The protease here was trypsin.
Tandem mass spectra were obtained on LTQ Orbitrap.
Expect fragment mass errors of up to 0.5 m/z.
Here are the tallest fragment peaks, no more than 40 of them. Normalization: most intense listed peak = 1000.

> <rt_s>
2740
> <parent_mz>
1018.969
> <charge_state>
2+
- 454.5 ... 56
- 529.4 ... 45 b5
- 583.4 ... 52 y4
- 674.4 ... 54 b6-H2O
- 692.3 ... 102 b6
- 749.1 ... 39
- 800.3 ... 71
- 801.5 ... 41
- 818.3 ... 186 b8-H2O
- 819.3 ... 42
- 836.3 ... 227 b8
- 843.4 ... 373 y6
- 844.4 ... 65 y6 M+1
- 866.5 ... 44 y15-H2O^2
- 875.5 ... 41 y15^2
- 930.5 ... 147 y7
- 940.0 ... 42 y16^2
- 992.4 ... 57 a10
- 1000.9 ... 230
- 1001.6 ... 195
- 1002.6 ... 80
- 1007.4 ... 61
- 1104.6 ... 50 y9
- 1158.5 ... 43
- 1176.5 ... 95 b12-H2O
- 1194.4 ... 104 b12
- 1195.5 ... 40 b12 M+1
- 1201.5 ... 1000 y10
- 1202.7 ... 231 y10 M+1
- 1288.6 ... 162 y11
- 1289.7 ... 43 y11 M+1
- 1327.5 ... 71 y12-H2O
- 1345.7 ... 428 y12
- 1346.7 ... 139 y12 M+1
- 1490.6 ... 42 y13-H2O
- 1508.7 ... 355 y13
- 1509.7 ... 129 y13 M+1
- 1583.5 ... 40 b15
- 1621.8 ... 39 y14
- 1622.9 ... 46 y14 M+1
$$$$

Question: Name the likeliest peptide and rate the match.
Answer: ASEQIYGSPSSSPYEC(+57.02)LR(+6.02)
P(correct): 99%